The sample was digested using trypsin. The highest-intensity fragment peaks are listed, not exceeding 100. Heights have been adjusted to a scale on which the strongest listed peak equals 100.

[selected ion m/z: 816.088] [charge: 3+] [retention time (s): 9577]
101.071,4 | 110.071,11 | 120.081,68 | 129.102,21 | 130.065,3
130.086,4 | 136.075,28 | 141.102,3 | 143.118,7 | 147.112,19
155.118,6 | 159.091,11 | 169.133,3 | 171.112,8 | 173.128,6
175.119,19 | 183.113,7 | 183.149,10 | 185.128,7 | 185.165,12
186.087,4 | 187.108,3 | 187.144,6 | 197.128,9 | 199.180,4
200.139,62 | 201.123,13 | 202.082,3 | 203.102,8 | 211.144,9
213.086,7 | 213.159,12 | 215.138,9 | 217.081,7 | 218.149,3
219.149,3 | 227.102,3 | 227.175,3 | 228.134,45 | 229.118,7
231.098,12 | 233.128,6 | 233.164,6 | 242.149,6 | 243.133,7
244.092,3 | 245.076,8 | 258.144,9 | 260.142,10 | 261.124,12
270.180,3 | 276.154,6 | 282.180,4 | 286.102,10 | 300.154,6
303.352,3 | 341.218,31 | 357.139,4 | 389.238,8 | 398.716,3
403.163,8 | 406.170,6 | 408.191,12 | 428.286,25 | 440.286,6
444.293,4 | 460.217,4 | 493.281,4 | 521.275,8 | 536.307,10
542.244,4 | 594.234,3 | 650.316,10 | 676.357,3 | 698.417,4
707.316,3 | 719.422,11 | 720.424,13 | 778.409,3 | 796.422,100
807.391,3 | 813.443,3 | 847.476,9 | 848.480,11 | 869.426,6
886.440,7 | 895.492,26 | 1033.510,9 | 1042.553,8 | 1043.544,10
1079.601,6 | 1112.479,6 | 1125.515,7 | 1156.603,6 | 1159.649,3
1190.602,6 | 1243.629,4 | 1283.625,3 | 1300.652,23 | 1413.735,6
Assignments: 147.112 = y1, 276.154 = y2, 389.238 = y3, 536.307 = y4, 796.422 = y6, 398.716 = y6(2+), 895.492 = y7, 1042.553 = y8, 1156.603 = y9, 1243.629 = y10, 1300.652 = y11, 1413.735 = y12, 228.134 = b2, 341.218 = b3, 440.286 = b4, 886.440 = b9, 1033.510 = b10, 129.102 = y1-18, 130.086 = y1-17, 258.144 = y2-18, 260.142 = y4-17(2+), 778.409 = y6-18, 1283.625 = y11-17, 200.139 = a2, 143.118 = int(IG-28), 169.133 = int(VP-28), 171.112 = int(IG), 173.128 = int(VT-28), 183.113 = int(VT-18), 185.165 = int(LV-28), 197.128 = int(VP), 199.180 = int(IL-28), 201.123 = int(VT), 202.082 = int(SN), 213.159 = int(LV), 215.138 = int(LE-28), 227.175 = int(IL), 233.128 = int(PY-28), 243.133 = int(LE), 261.124 = int(PY), 406.170 = int(GSNF), 408.191 = int(PYF), 521.275 = int(PYFL), 650.316 = int(PYFLE), 120.081 = immonium F, 136.075 = immonium Y
First choice: NILVTGC(cam)AGFIGSNFVPYFLEK
Conf.: high, 99%
Close rivals: none close
Formula: C115H172N26O31S | Matched intensity: 66% | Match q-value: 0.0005 | Observed mass: 2445.242 Da | Order taken from the database: N1-I2, T5-G9, P17-Y18